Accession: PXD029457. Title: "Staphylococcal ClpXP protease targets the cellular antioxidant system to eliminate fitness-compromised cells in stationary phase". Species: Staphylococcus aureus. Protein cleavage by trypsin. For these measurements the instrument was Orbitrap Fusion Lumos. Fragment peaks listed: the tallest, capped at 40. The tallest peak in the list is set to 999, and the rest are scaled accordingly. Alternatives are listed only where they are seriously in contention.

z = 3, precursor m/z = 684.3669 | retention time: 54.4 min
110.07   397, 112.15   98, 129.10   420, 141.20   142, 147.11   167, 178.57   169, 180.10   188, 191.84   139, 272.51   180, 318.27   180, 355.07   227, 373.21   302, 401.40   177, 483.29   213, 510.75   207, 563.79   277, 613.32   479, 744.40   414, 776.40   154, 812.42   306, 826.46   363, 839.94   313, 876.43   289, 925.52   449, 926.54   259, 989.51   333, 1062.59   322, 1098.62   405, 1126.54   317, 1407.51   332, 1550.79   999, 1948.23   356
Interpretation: KGTTLPIDVHLM[Oxidation]IENPEK
Chance of being right: 90%
Elemental formula: C90H151N23O29S
Share of listed intensity explained: 59%
Bond coverage: 7 of 17
Interpreted peaks: y13 1550.79, y10 2+ 613.32, b9 925.52, y1-H2O 129.10, immonium H 110.07, b8 826.46, y8 989.51, b10 1062.59, y9 1126.54, b15 2+ 839.94, y3 373.21, y7 876.43, y9 2+ 563.79, b5-H2O 483.29, y1 147.11